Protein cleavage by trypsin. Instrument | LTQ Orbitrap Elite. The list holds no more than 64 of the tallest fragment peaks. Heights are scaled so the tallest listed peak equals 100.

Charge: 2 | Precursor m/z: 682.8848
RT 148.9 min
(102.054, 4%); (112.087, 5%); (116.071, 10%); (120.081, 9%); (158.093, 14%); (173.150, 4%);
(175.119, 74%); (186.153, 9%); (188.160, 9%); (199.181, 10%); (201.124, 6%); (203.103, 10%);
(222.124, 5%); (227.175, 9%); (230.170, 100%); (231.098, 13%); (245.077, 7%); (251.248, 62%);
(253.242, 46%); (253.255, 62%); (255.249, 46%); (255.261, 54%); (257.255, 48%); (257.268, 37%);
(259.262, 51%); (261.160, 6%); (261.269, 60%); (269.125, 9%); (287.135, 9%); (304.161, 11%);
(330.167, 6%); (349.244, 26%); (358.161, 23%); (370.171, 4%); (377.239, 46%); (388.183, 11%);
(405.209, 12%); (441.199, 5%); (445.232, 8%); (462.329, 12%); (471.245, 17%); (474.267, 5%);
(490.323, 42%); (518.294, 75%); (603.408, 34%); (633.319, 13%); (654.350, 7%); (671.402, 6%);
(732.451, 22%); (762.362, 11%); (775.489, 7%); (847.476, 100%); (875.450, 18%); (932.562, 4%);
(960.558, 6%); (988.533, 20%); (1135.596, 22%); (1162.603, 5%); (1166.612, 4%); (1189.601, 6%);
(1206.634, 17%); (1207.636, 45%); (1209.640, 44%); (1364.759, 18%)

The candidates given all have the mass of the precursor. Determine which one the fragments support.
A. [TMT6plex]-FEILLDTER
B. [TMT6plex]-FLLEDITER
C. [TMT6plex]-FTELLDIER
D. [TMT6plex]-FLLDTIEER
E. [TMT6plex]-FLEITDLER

B, which is [TMT6plex]-FLLEDITER.

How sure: 0.99
Interpreted peaks:
102.05,Imm-E
112.09,Imm-R-NH3
120.08,Imm-F
158.09,y1-NH3
175.12,y1
230.17,intact tag
287.14,y2-NH3
304.16,y2
330.17,internal DIT
349.24,a1
358.16,internal LED
377.24,b1
388.18,y3-NH3
405.21,y3
462.33,a2
471.25,internal LLED
490.32,b2
518.29,y4
603.41,b3
633.32,y5
732.45,b4
762.36,y6
847.48,b5
875.45,y7
932.56,a6
960.56,b6
988.53,y8
1364.76,p